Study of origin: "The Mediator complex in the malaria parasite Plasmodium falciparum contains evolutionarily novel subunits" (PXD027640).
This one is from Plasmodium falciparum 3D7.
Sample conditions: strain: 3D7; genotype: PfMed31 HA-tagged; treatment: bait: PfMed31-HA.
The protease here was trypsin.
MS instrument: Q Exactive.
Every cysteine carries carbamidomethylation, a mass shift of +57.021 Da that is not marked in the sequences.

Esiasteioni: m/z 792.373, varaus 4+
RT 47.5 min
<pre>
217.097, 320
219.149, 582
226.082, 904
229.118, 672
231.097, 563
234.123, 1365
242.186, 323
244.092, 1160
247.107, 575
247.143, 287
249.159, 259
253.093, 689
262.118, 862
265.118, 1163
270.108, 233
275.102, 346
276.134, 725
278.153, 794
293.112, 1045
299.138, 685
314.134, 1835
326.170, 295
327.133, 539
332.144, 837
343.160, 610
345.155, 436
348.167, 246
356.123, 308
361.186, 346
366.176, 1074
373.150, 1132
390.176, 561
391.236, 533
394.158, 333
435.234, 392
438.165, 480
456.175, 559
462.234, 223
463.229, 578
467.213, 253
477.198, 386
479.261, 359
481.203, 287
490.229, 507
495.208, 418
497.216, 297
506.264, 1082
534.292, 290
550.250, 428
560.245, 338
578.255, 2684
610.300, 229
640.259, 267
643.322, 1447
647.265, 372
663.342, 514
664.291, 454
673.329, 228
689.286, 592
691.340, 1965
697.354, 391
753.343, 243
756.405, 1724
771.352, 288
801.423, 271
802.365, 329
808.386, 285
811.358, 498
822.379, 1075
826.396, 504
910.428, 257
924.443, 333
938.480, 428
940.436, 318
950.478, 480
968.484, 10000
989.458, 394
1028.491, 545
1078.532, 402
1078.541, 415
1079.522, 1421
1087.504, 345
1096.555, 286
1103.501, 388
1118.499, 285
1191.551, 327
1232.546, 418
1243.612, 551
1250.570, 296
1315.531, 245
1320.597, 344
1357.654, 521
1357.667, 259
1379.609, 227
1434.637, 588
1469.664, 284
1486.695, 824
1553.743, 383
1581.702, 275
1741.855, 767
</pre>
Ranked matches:
* TTEYYLKEYENFVENFQPDLHDIMK	confident
PTMs: none | Elemental formula: C145H208N32O46S | Bonds covered: 17 of 24 | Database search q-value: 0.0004 | Source protein: High molecular weight rhoptry protein 2 (RhopH2, C0H571) | Taxon: Plasmodium falciparum | Order taken from the database: T1-E3, Y5-L6, K7-E8, F16-Q17, P18-D19, M24-K25
Peak annotations:
219.149 → int. FV-CO
226.082 → int. EN-H2O
229.118 → int. VE
231.097 → int. TE
234.123 → int. NF-CO
242.186 → int. LK
244.092 → int. EN
247.143 → int. FV
253.093 → int. HD
262.118 → int. NF
265.118 → int. EY-CO
275.102 → int. EY-H2O
276.134 → int. FQ
278.153 → y2
293.112 → int. EY
299.138 → int. YY-CO
314.134 → b3-H2O
326.170 → int. PDL
327.133 → int. YY
332.144 → b3
343.160 → int. VEN
361.186 → int. NFV
366.176 → int. DLH
390.176 → int. NFQ
391.236 → y3
394.158 → int. TEY
438.165 → int. EYY-H2O
456.175 → int. EYY
463.229 → int. PDLH
467.213 → a4
477.198 → b4-H2O
479.261 → int. LHDI
481.203 → int. DLHD
490.229 → int. ENFV
495.208 → b4
497.216 → int. HDIM
506.264 → y4
534.292 → int. YLKE
550.250 → int. KEYE
578.255 → int. PDLHD
640.259 → b5-H2O
643.322 → y5
691.340 → int. PDLHDI
753.343 → b6-H2O
756.405 → y6
771.352 → b6
950.478 → y8-H2O
968.484 → y8
1028.491 → b8
1078.532 → y9-H2O
1079.522 → y9-NH3
1191.551 → b9
1243.612 → y10
1320.597 → b10
1357.654 → y11
1379.609 → b22-H2O^2
1434.637 → b11
1469.664 → y12-NH3
1486.695 → y12
1581.702 → b12